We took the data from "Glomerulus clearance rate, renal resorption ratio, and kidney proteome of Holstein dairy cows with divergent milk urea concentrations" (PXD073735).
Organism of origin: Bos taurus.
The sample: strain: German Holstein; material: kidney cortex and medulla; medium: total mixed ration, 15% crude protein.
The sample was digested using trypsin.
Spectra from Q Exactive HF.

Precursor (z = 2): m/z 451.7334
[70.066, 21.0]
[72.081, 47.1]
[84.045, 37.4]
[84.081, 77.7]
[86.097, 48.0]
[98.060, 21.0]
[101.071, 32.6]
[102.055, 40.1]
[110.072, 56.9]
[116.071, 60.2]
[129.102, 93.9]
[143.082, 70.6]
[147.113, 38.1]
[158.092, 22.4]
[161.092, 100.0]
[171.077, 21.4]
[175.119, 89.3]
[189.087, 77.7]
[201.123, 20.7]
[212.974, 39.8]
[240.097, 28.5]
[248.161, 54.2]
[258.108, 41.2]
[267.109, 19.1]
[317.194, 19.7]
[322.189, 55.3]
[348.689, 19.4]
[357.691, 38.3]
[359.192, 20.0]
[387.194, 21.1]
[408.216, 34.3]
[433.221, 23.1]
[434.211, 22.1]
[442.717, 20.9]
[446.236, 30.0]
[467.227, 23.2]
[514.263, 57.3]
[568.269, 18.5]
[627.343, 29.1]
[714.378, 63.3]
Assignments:
mz,ion
84.045,imm(E-H2O)
84.081,imm(K-NH3)
86.097,imm(L/I)
102.055,imm(E)
110.072,imm(H)
129.102,y1-H2O+
147.113,y1+
161.092,a2+
171.077,b2-H2O+
189.087,b2+
201.123,int(SL)
248.161,y2+
258.108,b3-H2O+
267.109,int(HE)
348.689,y6-H2O++
357.691,y6++
359.192,y3-H2O+
408.216,y7++
467.227,int(SLHE)
514.263,y4+
627.343,y5+
714.378,y6+
Likeliest peptide: STSLHETK (secure)
Modifications: none
Formula: C37H63N11O15
Calculated monoisotopic mass: 901.4505 Da
Precursor error: +1.9 ppm
Matched intensity: 61%
Protein's organism: Bos taurus
Measured neutral mass: 901.452 Da
Stretches of unproven order: H5-E6